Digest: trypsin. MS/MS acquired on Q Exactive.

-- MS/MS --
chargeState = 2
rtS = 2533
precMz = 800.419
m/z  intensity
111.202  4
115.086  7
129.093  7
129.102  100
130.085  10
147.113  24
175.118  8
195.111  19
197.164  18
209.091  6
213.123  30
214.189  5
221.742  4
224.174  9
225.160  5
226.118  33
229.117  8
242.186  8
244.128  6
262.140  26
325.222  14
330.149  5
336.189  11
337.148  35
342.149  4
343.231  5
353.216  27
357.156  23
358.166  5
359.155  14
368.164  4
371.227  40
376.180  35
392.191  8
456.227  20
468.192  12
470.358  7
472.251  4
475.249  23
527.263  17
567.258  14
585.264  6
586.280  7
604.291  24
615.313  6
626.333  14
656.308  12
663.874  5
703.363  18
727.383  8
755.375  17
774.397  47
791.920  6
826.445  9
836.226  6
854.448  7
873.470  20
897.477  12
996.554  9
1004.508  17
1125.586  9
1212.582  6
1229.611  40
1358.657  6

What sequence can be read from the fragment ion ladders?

Precursor neutral mass is 1598.823 Da (m/z 800.419, charge state 2+).

Stepping through the y ions from the C-terminus, beginning from water plus a proton (19.018):
y1 147.113: +128.095 = K
y2 262.140: +115.027 = D
y3 376.180: +114.040 = N
y4 475.249: +99.069 = V
y5 604.291: +129.042 = E
y6 703.363: +99.072 = V
y7 774.397: +71.034 = A
y8 873.470: +99.073 = V
y9 1004.508: +131.038 = M
y11 1229.611: +225.103 = a gap consistent with P + Q
y12 1358.657: +129.046 = E
Whole peptide (MH+) minus the last y ion: 241.17 = a gap consistent with K + L/I

With a proton (1.007) as the starting point, the b ladder from the N-terminus reads:
b2 242.186: +241.179 = a gap consistent with K + L/I
b3 371.227: +129.041 = E
b? 727.383: +356.156 = a stretch that the mass alone does not identify
b? 826.445: +99.062 = V
b? 897.477: +71.032 = A
b? 996.554: +99.077 = V
b? 1125.586: +129.032 = E

These singly charged ions give only part of the sequence: (241.179 Da)E(225.103 Da)MVAVEVNDK.

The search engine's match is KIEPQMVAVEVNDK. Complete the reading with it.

241.179: KI, 241.179 by calculation
225.103: PQ, 225.111 by calculation
Whole peptide: calculated 1598.834 Da, measured 1598.823.

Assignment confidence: 99%
Peak annotations: 129.102: y1-H2O, 130.085: y1-NH3, 147.113: y1, 214.189: a2, 224.174: b2-H2O, 225.160: b2-NH3, 226.118: PQ internal, 229.117: VE internal, 242.186: b2, 244.128: y2-H2O, 262.140: y2, 343.231: a3, 353.216: b3-H2O, 357.156: PQM internal, 358.166: y3-H2O, 359.155: y3-NH3, 371.227: b3, 376.180: y3, 456.227: PQMV internal, 475.249: y4, 527.263: PQMVA internal, 586.280: y5-H2O, 604.291: y5, 615.313: y11(2+), 626.333: PQMVAV internal, 703.363: y6, 727.383: b6, 774.397: y7, 791.920: prec-NH3(2+), 826.445: b7, 873.470: y8, 897.477: b8, 996.554: b9, 1004.508: y9, 1125.586: b10, 1212.582: y11-NH3, 1229.611: y11, 1358.657: y12